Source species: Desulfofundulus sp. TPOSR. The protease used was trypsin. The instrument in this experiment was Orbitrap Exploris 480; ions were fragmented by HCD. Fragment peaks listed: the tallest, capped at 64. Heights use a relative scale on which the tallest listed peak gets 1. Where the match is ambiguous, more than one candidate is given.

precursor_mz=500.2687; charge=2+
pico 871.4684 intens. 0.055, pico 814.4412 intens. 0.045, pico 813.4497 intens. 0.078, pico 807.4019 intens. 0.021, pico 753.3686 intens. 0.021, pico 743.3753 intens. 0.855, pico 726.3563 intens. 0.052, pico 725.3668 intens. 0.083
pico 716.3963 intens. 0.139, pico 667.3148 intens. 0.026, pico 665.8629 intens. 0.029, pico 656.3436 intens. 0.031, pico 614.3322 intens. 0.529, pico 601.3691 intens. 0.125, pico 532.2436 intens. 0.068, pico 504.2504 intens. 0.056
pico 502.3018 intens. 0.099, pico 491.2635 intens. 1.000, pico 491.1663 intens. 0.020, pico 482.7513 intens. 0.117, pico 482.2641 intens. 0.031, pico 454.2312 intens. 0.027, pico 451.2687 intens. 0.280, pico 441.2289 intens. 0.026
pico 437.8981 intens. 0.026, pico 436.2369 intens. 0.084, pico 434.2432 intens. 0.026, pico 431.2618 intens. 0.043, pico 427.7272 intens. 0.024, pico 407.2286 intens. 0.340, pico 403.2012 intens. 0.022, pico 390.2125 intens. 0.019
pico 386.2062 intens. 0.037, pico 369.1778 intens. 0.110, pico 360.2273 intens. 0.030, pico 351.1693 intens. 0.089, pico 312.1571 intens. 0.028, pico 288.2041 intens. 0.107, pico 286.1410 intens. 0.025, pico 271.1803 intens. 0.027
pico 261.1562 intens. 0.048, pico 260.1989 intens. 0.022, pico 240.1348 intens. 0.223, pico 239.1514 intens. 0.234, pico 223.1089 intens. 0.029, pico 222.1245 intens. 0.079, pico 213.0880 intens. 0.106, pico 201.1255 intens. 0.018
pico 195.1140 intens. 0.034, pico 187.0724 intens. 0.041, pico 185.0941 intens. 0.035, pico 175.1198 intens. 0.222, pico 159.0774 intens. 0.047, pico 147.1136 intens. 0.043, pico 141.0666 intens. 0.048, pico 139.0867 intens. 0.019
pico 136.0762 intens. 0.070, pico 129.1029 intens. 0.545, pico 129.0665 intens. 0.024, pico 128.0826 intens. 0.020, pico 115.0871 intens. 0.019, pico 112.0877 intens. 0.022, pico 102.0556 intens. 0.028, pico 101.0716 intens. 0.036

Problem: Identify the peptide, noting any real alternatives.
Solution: QKEYYLR
Est. probability: 99%

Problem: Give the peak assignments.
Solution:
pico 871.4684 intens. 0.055 y6, pico 814.4412 intens. 0.045 none, pico 813.4497 intens. 0.078 none, pico 807.4019 intens. 0.021 b6-H2O, pico 753.3686 intens. 0.021 none, pico 743.3753 intens. 0.855 y5, pico 726.3563 intens. 0.052 none, pico 725.3668 intens. 0.083 y5-H2O
pico 716.3963 intens. 0.139 none, pico 667.3148 intens. 0.026 none, pico 665.8629 intens. 0.029 none, pico 656.3436 intens. 0.031 none, pico 614.3322 intens. 0.529 y4, pico 601.3691 intens. 0.125 none, pico 532.2436 intens. 0.068 b4-NH3, pico 504.2504 intens. 0.056 none
pico 502.3018 intens. 0.099 none, pico 491.2635 intens. 1.000 prec-H2O++, pico 491.1663 intens. 0.020 none, pico 482.7513 intens. 0.117 none, pico 482.2641 intens. 0.031 none, pico 454.2312 intens. 0.027 none, pico 451.2687 intens. 0.280 y3, pico 441.2289 intens. 0.026 none
pico 437.8981 intens. 0.026 none, pico 436.2369 intens. 0.084 y6++, pico 434.2432 intens. 0.026 y3-NH3, pico 431.2618 intens. 0.043 none, pico 427.7272 intens. 0.024 y6-NH3++, pico 407.2286 intens. 0.340 none, pico 403.2012 intens. 0.022 none, pico 390.2125 intens. 0.019 none
pico 386.2062 intens. 0.037 b3, pico 369.1778 intens. 0.110 b3-NH3, pico 360.2273 intens. 0.030 none, pico 351.1693 intens. 0.089 none, pico 312.1571 intens. 0.028 none, pico 288.2041 intens. 0.107 y2, pico 286.1410 intens. 0.025 none, pico 271.1803 intens. 0.027 y2-NH3
pico 261.1562 intens. 0.048 none, pico 260.1989 intens. 0.022 none, pico 240.1348 intens. 0.223 b2-NH3, pico 239.1514 intens. 0.234 b2-H2O, pico 223.1089 intens. 0.029 none, pico 222.1245 intens. 0.079 none, pico 213.0880 intens. 0.106 none, pico 201.1255 intens. 0.018 none
pico 195.1140 intens. 0.034 none, pico 187.0724 intens. 0.041 none, pico 185.0941 intens. 0.035 none, pico 175.1198 intens. 0.222 y1, pico 159.0774 intens. 0.047 none, pico 147.1136 intens. 0.043 none, pico 141.0666 intens. 0.048 none, pico 139.0867 intens. 0.019 none
pico 136.0762 intens. 0.070 immonium Y, pico 129.1029 intens. 0.545 none, pico 129.0665 intens. 0.024 none, pico 128.0826 intens. 0.020 none, pico 115.0871 intens. 0.019 none, pico 112.0877 intens. 0.022 immonium R-NH3, pico 102.0556 intens. 0.028 immonium E, pico 101.0716 intens. 0.036 a1

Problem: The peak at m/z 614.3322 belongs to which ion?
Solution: The peak at m/z 614.3322 comes from y4, that is, the last 4 residues (YYLR), charge 1+.